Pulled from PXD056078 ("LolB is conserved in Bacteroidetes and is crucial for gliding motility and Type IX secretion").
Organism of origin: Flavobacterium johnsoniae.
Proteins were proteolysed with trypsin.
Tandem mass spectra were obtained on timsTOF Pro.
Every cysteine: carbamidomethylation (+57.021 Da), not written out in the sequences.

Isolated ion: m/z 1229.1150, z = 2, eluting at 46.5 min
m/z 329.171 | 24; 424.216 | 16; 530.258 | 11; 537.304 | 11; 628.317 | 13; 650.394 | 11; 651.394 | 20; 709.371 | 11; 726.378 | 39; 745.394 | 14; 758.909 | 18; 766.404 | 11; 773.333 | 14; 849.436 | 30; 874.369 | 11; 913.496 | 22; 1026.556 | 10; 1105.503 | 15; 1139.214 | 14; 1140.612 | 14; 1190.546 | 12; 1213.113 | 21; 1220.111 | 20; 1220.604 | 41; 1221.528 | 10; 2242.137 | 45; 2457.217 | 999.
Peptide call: NTLTNTVDETDLNGGYVLLNYK [probable]
Mods: none | Elemental formula: C107H169N27O39 | Calculated mass: 2456.2071 Da | Share of listed intensity explained: 82% | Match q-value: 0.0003 | Neutral mass: 2456.215 Da | Cleavage: one end was not made by the enzyme
Explained peaks:
424.216 → y3
537.304 → y4
650.394 → y5
726.378 → b7-H2O
1026.556 → y9
1140.612 → y10
1220.111 → p-H2O²⁺
1220.604 → p-NH3²⁺
2242.137 → y20
2457.217 → p